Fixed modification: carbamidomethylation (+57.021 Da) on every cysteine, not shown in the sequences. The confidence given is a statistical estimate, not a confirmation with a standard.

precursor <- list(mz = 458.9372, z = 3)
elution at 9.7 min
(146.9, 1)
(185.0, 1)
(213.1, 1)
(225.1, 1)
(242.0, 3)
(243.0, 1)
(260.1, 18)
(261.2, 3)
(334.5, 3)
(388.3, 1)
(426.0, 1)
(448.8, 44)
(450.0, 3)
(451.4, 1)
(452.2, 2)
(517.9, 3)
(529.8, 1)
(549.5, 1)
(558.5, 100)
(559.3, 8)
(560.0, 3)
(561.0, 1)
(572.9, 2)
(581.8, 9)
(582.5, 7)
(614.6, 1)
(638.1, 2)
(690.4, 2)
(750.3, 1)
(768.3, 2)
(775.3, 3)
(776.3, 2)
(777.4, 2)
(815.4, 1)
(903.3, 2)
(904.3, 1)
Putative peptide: VLKPYVDKGDIK
How sure: firm, 99%
Mods: none | Molecular formula: C64H107N15O18 | Monoisotopic mass: 1373.7919 Da | Share of listed intensity explained: 56% | Bonds covered: 3 of 11 | Stretches of unproven order: V1-L2, P4-D10, I11-K12
Peak assignments:
260.1,y2
517.9,y9(2+)
581.8,y10(2+)
558.5,b10(2+)
242.0,y2-18

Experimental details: Microbial isolates from water of two industrial radionuclide storage pools were cultured and identified by tandem mass spectrometry proteotyping (phylopeptidomics). Each isolate proteome was analysed to determine its taxonomy, with no experimental comparison between conditions. Protease used: trypsin. Mass spectrometer used: LTQ Orbitrap. Fragments were measured at unit resolution, so match them within 0.5 m/z.